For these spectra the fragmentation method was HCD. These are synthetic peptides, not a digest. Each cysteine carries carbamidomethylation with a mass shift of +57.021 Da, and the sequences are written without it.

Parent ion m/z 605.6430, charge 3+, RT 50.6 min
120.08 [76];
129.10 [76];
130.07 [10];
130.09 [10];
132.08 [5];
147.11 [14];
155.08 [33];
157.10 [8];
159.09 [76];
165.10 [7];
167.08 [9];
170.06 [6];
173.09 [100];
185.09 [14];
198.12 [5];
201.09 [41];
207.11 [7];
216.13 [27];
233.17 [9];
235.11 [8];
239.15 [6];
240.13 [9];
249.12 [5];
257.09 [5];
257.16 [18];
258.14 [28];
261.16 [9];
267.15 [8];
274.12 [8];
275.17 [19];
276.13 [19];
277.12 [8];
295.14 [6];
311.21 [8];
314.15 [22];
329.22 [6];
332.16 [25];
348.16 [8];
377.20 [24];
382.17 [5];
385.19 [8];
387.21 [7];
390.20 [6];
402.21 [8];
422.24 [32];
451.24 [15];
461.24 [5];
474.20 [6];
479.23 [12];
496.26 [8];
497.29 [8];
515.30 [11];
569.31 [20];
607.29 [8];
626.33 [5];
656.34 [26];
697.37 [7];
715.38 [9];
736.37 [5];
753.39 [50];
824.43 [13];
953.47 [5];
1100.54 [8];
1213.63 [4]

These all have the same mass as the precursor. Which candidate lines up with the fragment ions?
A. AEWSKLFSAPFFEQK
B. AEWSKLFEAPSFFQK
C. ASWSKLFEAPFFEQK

B, namely AEWSKLFEAPSFFQK. Totals of matched b and y ions: 8 for A, 14 for B and 2 for C.

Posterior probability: 99%
Ion assignments:
  147.11 y(1)
  275.17 y(2)
  422.24 y(3)
  569.31 y(4)
  656.34 y(5)
  753.39 y(6)
  377.20 y(6)++
  824.43 y(7)
  953.47 y(8)
  1100.54 y(9)
  1213.63 y(10)
  201.09 b(2)
  474.20 b(4)
  715.38 b(6)
  129.10 y(1)-H2O
  130.09 y(1)-NH3
  257.16 y(2)-H2O
  258.14 y(2)-NH3
  736.37 y(6)-NH3
  697.37 b(6)-H2O
  173.09 a(2)
  157.10 PS-CO internal
  167.08 PS-H2O internal
  185.09 PS internal
  198.12 SK-H2O internal
  207.11 SF-CO internal
  216.13 SK internal
  233.17 LF-CO internal
  235.11 SF internal
  261.16 LF internal
  267.15 FF-CO internal
  274.12 WS internal
  276.13 FQ internal
  295.14 FF internal
  311.21 SKL-H2O internal
  314.15 PSF-H2O internal
  329.22 SKL internal
  332.16 PSF internal
  348.16 FEA internal
  382.17 SFF internal
  390.20 LFE internal
  402.21 WSK internal
  479.23 PSFF internal
  515.30 WSKL internal
  607.29 PSFFQ internal
  120.08 Imm-F
  159.09 Imm-W